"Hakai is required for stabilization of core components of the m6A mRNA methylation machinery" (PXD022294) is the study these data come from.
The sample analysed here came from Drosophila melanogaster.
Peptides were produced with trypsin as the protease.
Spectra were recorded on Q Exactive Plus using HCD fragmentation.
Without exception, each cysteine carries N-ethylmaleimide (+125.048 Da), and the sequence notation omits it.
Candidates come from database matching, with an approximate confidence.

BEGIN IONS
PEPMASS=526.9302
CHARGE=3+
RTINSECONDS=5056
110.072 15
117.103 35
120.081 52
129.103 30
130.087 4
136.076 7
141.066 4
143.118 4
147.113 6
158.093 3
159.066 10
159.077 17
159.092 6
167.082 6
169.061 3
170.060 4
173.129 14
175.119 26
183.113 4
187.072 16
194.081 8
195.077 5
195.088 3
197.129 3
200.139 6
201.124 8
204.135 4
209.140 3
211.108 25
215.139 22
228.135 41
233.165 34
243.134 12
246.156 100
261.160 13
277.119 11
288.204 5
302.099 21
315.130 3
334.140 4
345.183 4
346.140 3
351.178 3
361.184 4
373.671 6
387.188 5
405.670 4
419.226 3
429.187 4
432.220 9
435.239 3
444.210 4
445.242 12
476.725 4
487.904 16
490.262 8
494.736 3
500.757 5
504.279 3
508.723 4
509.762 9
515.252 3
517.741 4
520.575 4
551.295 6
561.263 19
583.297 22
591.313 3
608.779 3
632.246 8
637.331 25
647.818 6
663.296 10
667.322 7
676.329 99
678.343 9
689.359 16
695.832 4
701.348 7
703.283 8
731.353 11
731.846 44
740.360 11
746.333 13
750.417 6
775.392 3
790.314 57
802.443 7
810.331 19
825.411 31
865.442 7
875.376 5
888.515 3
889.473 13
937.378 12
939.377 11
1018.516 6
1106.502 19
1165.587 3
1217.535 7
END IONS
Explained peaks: 175.12 y1 +R, 246.16 y2 +A, 361.18 y3 +D, 432.22 y4 +A, 689.36 y6 +KE, 345.18 y6^2, 802.44 y7 +L, 889.47 y8 +S, 445.24 y8^2, 1165.59 y10 +FE, 583.30 y10^2, 647.82 y11^2 +E, 676.33 y12^2 +G, 740.36 y13^2 +Q, 228.14 b2 +VQ, 561.26 b5 +GEF, 1018.52 b9, 509.76 b9^2, 667.32 b12^2 +EAD, 158.09 y1-NH3, 731.35 y13-H2O^2, 731.85 y13-NH3^2, 211.11 b2-NH3, 500.76 b9-H2O^2, 200.14 a2, 159.08 int(GE-CO), 169.06 int(GE-H2O), 173.13 int(SL-CO), 183.11 int(SL-H2O), 187.07 int(GE), 201.12 int(SL), 277.12 int(EF), 315.13 int(QGE), 334.14 int(GEF), 444.21 int(KEAD), 120.08 F immonium
Match: VQGEFESLKEADAR
Reliability: almost certain
Competing matches: none
Formula: C67H107N19O25
Theoretical neutral mass: 1577.7686 Da
Matched intensity: 51%
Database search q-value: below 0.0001
Precursor neutral mass: 1577.769 Da
Residues the ladder does not order: none